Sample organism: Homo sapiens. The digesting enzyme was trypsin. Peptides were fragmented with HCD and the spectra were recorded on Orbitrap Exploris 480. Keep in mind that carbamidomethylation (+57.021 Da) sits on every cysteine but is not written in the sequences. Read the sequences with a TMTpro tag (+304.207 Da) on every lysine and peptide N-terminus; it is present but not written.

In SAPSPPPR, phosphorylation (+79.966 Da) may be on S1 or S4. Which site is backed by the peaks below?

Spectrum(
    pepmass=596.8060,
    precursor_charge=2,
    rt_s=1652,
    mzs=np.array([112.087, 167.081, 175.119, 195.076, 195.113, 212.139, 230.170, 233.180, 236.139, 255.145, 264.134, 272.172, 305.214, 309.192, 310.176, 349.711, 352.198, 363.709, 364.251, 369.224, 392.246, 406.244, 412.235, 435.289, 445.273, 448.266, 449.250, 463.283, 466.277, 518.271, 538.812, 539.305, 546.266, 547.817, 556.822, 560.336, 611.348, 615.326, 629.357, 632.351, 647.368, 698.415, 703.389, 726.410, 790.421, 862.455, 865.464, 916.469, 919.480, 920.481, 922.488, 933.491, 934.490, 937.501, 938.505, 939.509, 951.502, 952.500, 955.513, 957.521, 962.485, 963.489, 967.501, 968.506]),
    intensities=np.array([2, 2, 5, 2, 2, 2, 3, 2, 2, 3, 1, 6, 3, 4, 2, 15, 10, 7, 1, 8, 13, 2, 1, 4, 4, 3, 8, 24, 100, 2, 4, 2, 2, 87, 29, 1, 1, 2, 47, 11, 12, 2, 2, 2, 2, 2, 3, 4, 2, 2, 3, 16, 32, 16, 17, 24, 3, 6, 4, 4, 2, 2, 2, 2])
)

The residue carrying it is S4: SAPS[Phospho]PPPR. Ion evidence (b_1 at 392.246, b_2 at 463.283 and b_3 at 560.336) fits S4, not S1.

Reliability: 0.99
Peak assignments: {"Imm-R-NH3": 112.087, "y_1": 175.119, "int PP": 195.113, "y_2-NH3": 255.145, "y_2": 272.172, "intact tag": 305.214, "y_3-NH3": 352.198, "a_1": 364.251, "y_3": 369.224, "b_1": 392.246, "a_2": 435.289, "b_2-H2O": 445.273, "y_4-H2O": 448.266, "y_4-NH3": 449.250, "b_2": 463.283, "y_4": 466.277, "prec-H3PO4 2+": 547.817, "b_3": 560.336, "b_4-H3PO4": 629.357, "y_6-H3PO4": 632.351, "y_7-H3PO4": 703.389, "b_5-H3PO4": 726.410}